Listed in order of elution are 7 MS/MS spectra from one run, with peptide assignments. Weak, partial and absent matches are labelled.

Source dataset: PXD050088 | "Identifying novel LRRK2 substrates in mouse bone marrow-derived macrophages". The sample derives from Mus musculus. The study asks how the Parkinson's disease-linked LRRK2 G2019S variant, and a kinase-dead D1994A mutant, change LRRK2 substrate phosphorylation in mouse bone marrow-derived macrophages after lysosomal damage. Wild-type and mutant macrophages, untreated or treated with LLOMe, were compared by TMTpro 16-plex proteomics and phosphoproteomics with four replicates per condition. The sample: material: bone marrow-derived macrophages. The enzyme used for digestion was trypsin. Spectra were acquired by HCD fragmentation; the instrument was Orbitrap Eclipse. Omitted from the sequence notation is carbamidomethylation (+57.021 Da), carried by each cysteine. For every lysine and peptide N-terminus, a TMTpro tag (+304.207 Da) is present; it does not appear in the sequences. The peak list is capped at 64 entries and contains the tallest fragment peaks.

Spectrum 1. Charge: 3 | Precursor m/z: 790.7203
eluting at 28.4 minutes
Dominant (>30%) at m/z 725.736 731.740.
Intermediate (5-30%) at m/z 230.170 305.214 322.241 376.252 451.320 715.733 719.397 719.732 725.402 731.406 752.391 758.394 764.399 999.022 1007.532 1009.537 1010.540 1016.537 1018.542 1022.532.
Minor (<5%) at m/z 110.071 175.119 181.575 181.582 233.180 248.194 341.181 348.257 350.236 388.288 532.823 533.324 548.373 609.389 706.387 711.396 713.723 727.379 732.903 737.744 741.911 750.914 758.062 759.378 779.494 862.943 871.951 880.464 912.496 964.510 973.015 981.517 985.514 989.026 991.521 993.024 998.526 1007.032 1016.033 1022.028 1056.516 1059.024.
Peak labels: 451.320 is y1 | 305.214 is tag ion | 376.252 is b1 | 779.494 is y5 | 533.324 is y7++ 13C | 758.062 is parent-H3PO4+++ | 609.389 is y3 | 532.823 is y7++ | 348.257 is a1 | 912.496 is b6-H3PO4 | 110.071 is imm. H
Sequence: AHS[Phospho]RSSS[Phospho]EERGLGTK 0.30; else AHSRS[Phospho]SS[Phospho]EERGLGTK 0.25; else AHSRSS[Phospho]S[Phospho]EERGLGTK 0.25

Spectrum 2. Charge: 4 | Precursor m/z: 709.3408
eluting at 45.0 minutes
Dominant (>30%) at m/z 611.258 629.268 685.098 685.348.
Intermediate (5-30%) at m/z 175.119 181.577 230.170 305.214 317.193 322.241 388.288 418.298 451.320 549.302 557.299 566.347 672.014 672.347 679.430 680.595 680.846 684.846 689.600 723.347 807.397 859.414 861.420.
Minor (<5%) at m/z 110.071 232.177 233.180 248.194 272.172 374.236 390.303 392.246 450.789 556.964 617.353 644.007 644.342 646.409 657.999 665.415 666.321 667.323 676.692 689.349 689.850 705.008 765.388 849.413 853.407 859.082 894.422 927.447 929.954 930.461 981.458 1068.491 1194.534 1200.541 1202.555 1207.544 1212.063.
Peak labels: 685.098 is parent-H3PO4++++ 13C | 685.348 is parent-H3PO4++++ 13C2 | 684.846 is parent-H3PO4++++ | 317.193 is y3 | 305.214 is tag ion | 723.347 is b4 | 175.119 is y1 | 765.388 is y7 | 666.321 is y6 | 927.447 is b12++ | 392.246 is b1 | 1068.491 is y10 | 981.458 is y9 | 894.422 is y8 | 1194.534 is y12-H3PO4
Sequence: SSEDSGSRKGS[Phospho]SSEVFSDAAR 0.45; else SSEDSGS[Phospho]RKGSSSEVFSDAAR 0.20; else SSEDS[Phospho]GSRKGSSSEVFSDAAR 0.20; else SSEDSGSRKGSS[Phospho]SEVFSDAAR 0.05

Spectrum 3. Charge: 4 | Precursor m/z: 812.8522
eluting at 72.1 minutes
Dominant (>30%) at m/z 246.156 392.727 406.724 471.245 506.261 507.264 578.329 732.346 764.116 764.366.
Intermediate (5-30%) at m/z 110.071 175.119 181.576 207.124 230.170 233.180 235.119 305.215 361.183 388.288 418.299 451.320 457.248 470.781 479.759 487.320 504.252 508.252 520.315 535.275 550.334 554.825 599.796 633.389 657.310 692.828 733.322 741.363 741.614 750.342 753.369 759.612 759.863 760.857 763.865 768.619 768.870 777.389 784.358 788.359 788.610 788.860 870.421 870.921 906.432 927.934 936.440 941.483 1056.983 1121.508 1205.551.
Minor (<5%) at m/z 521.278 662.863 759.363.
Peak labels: 246.156 is y2 | 578.329 is b2 | 406.724 is b4++ | 471.245 is b5++ | 418.299 is b1 | 535.275 is b6++ | 657.310 is b8++ | 750.342 is b10++ | 175.119 is y1 | 599.796 is b7++ | 788.610 is parent-H3PO4++++ 13C | 788.860 is parent-H3PO4++++ 13C2 | 305.215 is tag ion | 110.071 is imm. H | 941.483 is b5 | 692.828 is b9++ | 550.334 is a2 | 554.825 is y7-H3PO4++ | 508.252 is y4 | 361.183 is y3 | 788.359 is parent-H3PO4++++ | 470.781 is y5++ | 520.315 is y6++ | 662.863 is y9-H3PO4++
Sequence: LCPHEQEDADCS[Phospho]SES[Phospho]VKFDAR 0.75; else LCPHEQEDADCSS[Phospho]ES[Phospho]VKFDAR 0.15; else LCPHEQEDADCS[Phospho]S[Phospho]ESVKFDAR 0.10

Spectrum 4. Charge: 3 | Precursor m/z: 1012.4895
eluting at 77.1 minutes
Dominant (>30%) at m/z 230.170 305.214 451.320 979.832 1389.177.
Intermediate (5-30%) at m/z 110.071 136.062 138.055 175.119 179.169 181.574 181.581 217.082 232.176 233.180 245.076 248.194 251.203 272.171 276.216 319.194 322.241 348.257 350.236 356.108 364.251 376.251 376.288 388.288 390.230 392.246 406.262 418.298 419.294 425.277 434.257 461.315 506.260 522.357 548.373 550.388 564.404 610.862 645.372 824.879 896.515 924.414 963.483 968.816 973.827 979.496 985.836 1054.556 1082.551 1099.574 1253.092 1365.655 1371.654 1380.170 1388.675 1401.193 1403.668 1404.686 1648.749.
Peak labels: 979.832 is parent-H3PO4+++ | 451.320 is y1 | 305.214 is tag ion | 1648.749 is b11 | 645.372 is y8-H3PO4++ | 461.315 is b1 | 564.404 is y2 | 1082.551 is b6 | 610.862 is y7++ | 425.277 is y4++ | 1054.556 is a6 | 824.879 is b11++
Sequence: RQNYSESSNYDS[Phospho]ELEREIK 0.90
Intensity explained: 34% | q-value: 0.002

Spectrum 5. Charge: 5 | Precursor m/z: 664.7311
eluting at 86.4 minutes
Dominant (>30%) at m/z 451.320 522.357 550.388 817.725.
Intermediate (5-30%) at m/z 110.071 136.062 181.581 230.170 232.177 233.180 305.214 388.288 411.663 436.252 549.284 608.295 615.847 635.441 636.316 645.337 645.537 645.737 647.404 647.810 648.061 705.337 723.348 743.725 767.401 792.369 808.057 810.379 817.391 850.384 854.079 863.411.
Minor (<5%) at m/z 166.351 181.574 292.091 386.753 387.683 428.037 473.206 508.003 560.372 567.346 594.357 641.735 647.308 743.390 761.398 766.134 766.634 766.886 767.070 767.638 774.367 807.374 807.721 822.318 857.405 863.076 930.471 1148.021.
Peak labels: 451.320 is y1 | 522.357 is y2 | 110.071 is imm. H | 305.214 is tag ion | 810.379 is b5 | 635.441 is y3 | 549.284 is b2 | 792.369 is b5-H2O | 723.348 is b4 | 636.316 is b3 | 705.337 is b4-H2O | 386.753 is y4++
Sequence: EDSSSLASEDRS[Phospho]SVEREVAEHLAK 0.30; else EDSSSLAS[Phospho]EDRSSVEREVAEHLAK 0.30; else EDSSSLASEDRSS[Phospho]VEREVAEHLAK 0.30

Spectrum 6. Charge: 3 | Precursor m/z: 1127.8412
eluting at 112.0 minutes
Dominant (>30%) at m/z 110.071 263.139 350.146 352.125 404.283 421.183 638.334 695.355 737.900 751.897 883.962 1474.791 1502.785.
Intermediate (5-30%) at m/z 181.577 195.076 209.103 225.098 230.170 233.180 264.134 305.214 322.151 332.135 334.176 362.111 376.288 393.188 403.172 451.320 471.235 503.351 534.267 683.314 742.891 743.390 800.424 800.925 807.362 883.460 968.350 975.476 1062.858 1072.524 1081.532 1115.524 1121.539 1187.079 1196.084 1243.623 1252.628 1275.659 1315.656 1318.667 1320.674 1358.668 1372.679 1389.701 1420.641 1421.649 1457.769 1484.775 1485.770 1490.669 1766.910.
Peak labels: 695.355 is b11++ | 751.897 is b12++ | 638.334 is b10++ | 110.071 is imm. H | 421.183 is int. PDHA | 263.139 is y2 | 350.146 is int. PDH | 1474.791 is a12 | 1502.785 is b12 | 404.283 is b1 | 883.962 is b15-H3PO4++ 13C | 800.925 is b13++ 13C | 1275.659 is b10 | 883.460 is b15-H3PO4++ | 209.103 is int. HA | 1389.701 is b11 | 800.424 is b13++ | 305.214 is tag ion | 683.314 is y6 | 503.351 is b2 | 376.288 is a1 | 743.390 is b12-NH3++ | 742.891 is b12-H2O++ | 362.111 is int. PPS[Phospho] | 1485.770 is b12-NH3 | 1421.649 is y14-H3PO4 13C | 1372.679 is b11-NH3 | 471.235 is y4 | 334.176 is y3 | 1484.775 is b12-H2O | 1420.641 is y14-H3PO4
Sequence: VVGGRENGSDNLPPS[Phospho]PGSGDQT[Phospho]LPDHAPF 0.45; else VVGGRENGSDNLPPS[Phospho]PGS[Phospho]GDQTLPDHAPF 0.45

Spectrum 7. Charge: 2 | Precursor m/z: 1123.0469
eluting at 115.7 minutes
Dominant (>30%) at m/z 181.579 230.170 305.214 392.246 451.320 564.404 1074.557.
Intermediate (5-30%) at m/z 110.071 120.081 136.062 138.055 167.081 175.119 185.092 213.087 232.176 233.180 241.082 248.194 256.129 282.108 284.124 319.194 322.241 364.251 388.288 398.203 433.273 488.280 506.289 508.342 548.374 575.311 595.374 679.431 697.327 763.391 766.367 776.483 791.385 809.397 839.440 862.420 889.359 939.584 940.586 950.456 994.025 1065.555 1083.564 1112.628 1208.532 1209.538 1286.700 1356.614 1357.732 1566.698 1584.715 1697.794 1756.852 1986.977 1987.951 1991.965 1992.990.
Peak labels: 451.320 is y1 | 305.214 is tag ion | 564.404 is y2 | 392.246 is b1 | 575.311 is b3-H3PO4 | 506.289 is b2 | 679.431 is y3 | 940.586 is y5 13C | 862.420 is b6-H3PO4 | 939.584 is y5 | 791.385 is b5-H3PO4 | 364.251 is a1 | 1208.532 is b10-H3PO4 | 889.359 is b5 | 120.081 is imm. F | 488.280 is b2-H2O
Sequence: SNS[Phospho]SEASSGDFLDLK 0.80; else SNSS[Phospho]EASSGDFLDLK 0.15